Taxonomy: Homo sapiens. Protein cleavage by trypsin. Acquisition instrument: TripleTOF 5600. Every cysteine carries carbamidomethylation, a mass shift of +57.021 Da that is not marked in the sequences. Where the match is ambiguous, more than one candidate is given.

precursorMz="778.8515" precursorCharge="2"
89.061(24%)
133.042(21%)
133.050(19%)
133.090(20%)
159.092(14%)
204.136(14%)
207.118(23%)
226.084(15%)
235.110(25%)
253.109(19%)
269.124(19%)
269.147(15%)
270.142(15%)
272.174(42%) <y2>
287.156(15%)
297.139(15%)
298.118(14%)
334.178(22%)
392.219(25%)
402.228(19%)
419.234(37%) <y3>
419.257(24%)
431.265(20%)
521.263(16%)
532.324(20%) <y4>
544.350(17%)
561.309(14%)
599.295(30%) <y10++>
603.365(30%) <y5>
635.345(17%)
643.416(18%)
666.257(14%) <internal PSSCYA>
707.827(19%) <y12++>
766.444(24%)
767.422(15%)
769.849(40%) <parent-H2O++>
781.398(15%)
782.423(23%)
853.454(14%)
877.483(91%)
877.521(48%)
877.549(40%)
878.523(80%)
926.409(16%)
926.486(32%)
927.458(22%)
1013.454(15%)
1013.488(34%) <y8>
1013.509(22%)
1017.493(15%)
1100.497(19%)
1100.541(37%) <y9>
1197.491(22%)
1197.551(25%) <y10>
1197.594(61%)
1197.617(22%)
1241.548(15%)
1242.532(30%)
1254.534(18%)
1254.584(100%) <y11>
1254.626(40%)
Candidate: AACGPSSCYALFPR 0.99
Chemical formula: C67H101N19O20S2
Monoisotopic mass: 1555.6912 Da
Error: -1.7 ppm
Intensity explained: 27%
Backbone bonds with an ion: 9 of 13
From protein: Endosialin (CD248, Q9HCU0)
Location: 27-40